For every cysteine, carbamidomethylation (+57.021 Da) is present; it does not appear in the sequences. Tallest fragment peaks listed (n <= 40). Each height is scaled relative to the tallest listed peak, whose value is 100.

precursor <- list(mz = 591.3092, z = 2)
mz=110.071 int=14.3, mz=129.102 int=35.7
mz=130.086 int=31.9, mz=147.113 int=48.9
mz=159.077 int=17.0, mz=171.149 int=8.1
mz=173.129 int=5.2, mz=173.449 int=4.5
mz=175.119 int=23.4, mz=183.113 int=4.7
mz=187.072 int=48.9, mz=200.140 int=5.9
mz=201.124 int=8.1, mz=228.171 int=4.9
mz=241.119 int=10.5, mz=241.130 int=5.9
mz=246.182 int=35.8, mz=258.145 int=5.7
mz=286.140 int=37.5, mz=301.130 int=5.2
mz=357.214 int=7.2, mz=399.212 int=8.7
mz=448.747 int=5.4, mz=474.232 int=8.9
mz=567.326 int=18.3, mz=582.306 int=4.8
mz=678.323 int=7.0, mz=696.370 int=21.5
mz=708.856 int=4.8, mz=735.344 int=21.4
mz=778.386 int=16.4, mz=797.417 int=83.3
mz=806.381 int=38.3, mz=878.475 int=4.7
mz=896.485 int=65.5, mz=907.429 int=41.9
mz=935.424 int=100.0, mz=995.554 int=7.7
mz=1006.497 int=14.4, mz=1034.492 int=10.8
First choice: DAVVTETYKR 90%
Calculated monoisotopic mass: 1180.6088 Da; Matched intensity: 43%; Backbone bonds with an ion: 6 of 9; From protein: Large ribosomal subunit protein bL35 (rpmI, Q8RGH1); Measured neutral mass: 1180.604 Da
Assignments:
- a2+, 159.077
- int. VT-CO, 173.129
- y1+, 175.119
- int. VT-H2O, 183.113
- b2+, 187.072
- int. VT, 201.124
- a3+, 258.145
- b3+, 286.140
- y6++, 399.212
- y7++, 448.747
- y4+, 567.326
- precursor-H2O++, 582.306
- y5+, 696.370
- y6+, 797.417
- y7-H2O+, 878.475
- y7+, 896.485
- y8+, 995.554
Likely interfering peptide: TRSEGFGAEVK, charge 2, m/z 590.80; its peaks: y1+ 147.113, y2+ 246.182, b4+ 474.232, b6+ 678.323, b7+ 735.344, b8+ 806.381, b9+ 935.424, b10+ 1034.492

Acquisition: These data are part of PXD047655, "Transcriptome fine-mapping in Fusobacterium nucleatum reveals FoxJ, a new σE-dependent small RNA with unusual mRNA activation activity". Organism(s): Fusobacterium nucleatum subsp. nucleatum ATCC 23726. Experimental condition: strain: ATCC 23726; material: cells; genome: NZ_CP028109.1. Digestion: trypsin. Instrument: Orbitrap Fusion (fragmentation by HCD).